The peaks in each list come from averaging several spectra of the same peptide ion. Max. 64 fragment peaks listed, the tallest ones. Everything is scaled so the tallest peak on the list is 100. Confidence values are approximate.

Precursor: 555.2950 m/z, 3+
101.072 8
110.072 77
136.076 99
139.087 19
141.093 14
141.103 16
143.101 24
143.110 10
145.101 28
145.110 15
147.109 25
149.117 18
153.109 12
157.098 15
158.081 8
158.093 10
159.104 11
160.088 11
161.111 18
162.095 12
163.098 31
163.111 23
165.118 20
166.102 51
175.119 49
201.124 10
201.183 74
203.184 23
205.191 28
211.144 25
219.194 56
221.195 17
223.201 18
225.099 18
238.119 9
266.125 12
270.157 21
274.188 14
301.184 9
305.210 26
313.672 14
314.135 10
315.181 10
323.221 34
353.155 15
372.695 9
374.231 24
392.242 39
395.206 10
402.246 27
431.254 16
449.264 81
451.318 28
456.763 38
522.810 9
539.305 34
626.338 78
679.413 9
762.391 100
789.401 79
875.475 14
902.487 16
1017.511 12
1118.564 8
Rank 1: (+304.21)-SGPTDIYSHQVR [99%]
Formula: C65[13C]7H114N21[15N]O23
Backbone bonds with an ion: 11 of 11
Residues the ladder does not order: none
Fragment annotation:
101.072  imm. Q
110.072  imm. H
136.076  imm. Y
158.093  y1-NH3+
175.119  y1+
225.099  internal-SH
266.125  internal-HQ
270.157  y4++
274.188  y2+
305.210  intact tag
313.672  y5++
314.135  internal-PTD
353.155  internal-SHQ
392.242  b1+
395.206  y6++
402.246  y3+
431.254  b2-H2O+
449.264  b2+
539.305  y4+
626.338  y5+
762.391  b5+
789.401  y6+
875.475  b6+
902.487  y7+
1017.511  y8+
1118.564  y9+

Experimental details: The sample analysed here came from Escherichia coli. The method of fragmentation was HCD.